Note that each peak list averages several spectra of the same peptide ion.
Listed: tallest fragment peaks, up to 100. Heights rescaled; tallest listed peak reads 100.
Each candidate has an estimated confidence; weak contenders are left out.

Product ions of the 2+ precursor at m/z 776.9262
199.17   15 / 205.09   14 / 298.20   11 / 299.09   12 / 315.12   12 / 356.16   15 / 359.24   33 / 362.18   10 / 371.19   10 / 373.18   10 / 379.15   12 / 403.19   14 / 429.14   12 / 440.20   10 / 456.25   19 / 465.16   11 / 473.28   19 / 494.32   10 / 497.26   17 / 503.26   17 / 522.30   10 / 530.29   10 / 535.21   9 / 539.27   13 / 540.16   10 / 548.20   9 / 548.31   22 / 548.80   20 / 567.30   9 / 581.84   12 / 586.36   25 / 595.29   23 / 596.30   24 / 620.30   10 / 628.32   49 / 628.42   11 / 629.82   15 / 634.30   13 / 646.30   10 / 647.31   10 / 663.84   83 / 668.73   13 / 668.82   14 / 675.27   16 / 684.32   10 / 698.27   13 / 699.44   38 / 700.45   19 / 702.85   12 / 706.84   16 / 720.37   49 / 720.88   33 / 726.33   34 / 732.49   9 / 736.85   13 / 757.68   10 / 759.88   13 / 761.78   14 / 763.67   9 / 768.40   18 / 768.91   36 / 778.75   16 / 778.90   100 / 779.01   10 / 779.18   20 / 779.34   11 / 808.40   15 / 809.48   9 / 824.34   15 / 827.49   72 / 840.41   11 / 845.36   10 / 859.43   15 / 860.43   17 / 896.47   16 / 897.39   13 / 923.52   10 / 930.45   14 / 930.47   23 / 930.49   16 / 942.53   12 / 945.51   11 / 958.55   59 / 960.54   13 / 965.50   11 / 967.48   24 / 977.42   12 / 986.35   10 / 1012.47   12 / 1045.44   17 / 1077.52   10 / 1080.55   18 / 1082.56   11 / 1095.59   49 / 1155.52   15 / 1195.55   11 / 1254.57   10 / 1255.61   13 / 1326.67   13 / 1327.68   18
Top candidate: ILAC(cam)HMQLLNAIR, near certain
Modifications: carbamidomethylation on C4
Molecular formula: C67H117N21O17S2
Calculated monoisotopic mass: 1551.8378 Da
Explained intensity: 43%
Bond coverage: 10 of 12
Annotated peaks:
199.17 a2
298.20 b3
359.24 y3
373.18 internal-MQL
456.25 y4-NH3
473.28 y4
548.31 y9^2
548.80 y9^2 M+1
567.30 a5
586.36 y5
595.29 b5
628.32 y10^2
663.84 y11^2
699.44 y6
700.45 y6 M+1
720.37 y12^2
720.88 y12^2 M+1
726.33 b6
768.40 precursor-NH3^2
827.49 y7
958.55 y8
967.48 b8
1080.55 b9
1095.59 y9
1255.61 y10
1326.67 y11
1327.68 y11 M+1

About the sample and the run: Taxon: Zea mays. The data were collected using CID fragmentation.